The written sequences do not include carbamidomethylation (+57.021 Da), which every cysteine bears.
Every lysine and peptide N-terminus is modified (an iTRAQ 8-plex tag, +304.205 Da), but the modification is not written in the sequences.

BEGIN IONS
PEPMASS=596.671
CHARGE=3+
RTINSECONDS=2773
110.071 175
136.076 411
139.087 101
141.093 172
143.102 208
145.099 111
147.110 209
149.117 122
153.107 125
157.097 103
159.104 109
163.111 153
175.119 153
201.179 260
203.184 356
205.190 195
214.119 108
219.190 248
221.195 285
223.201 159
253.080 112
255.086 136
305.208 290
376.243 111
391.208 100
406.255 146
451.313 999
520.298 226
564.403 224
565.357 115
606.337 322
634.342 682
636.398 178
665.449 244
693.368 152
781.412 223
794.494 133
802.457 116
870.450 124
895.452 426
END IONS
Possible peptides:
- TNNFNVETLK | 0.99
Molecular formula: C65[13C]14H130N20[15N]2O24
Backbone bonds with an ion: 9 of 9
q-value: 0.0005
Observed mass: 1786.991 Da
Residues the ladder does not order: none
Annotated peaks: 451.31 = y1 +K; 564.40 = y2 +L; 665.45 = y3 +T; 794.49 = y4 +E; 406.26 = b1 +T; 520.30 = b2 +N; 634.34 = b3 +N; 781.41 = b4 +F; 895.45 = b5 +N; 606.34 = a3

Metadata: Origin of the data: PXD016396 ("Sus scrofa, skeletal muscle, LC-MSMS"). Taxon: Sus scrofa domesticus. Conditions of this sample: run type: fraction series; strain: Duroc x Landrace x Large White crossbred; material: longissimus dorsi skeletal muscle; multiplexed diets: control (1.31% lysine), lysine deficiency (0.83% lysine), lysine rescue, pooled reference; fraction: 14. The proteins underwent trypsin digestion. Fragmentation: HCD; instrument: Orbitrap Fusion.